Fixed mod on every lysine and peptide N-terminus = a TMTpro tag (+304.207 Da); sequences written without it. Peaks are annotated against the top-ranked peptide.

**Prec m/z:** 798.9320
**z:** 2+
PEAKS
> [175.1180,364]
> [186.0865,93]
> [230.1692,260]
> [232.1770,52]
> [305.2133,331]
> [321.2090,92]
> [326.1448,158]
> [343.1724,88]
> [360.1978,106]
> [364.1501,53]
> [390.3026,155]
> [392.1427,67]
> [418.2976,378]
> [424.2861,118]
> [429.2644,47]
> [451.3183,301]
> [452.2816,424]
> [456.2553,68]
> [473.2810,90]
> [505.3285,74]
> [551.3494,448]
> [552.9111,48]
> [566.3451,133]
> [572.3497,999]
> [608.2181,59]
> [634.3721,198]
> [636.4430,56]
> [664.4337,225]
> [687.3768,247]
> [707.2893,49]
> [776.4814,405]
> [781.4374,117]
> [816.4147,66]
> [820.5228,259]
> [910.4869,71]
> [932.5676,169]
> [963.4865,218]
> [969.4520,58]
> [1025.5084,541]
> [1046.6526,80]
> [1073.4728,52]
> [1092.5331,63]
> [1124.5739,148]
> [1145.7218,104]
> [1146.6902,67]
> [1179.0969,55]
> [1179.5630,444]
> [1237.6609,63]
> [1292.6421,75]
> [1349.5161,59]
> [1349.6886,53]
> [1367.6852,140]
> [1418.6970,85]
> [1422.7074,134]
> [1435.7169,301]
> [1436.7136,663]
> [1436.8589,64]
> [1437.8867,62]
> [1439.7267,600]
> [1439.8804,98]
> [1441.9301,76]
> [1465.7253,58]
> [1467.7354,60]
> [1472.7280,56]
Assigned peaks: {"y1 +R": 175.12, "y3 +GQ": 360.20, "y4 +I": 473.28, "y5 +V": 572.35, "y6 +D": 687.38, "y7 +E": 816.41, "y8 +F": 963.49, "y9 +E": 1092.53, "y10 +S": 1179.56, "b1 +I": 418.30, "b2 +S": 505.33, "b3 +E": 634.37, "b4 +F": 781.44, "b5 +E": 910.49, "b6 +D": 1025.51, "b7 +V": 1124.57, "b8 +I": 1237.66, "y3-17": 343.17, "y4-17": 456.26, "a1": 390.30, "internal SEF": 364.15, "internal FED": 392.14, "whole tag": 305.21}
Suggested sequence: ISEFEDVIGQR
ID confidence: almost certain
Molecular formula: C64[13C]7H114N16[15N]2O23 | Monoisotopic mass: 1595.8480 Da | Error: +0.9 ppm | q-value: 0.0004 | Measured neutral mass: 1595.849 Da

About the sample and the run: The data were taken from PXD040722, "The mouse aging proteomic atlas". Taxonomy: Mus musculus. The sample: strain: C57BL/6J; genotype: wild type; mixed in run: ages 6, 15, 24 and 30 months. Peptides were generated by digestion with trypsin. Instrument for these spectra: Orbitrap Fusion Lumos.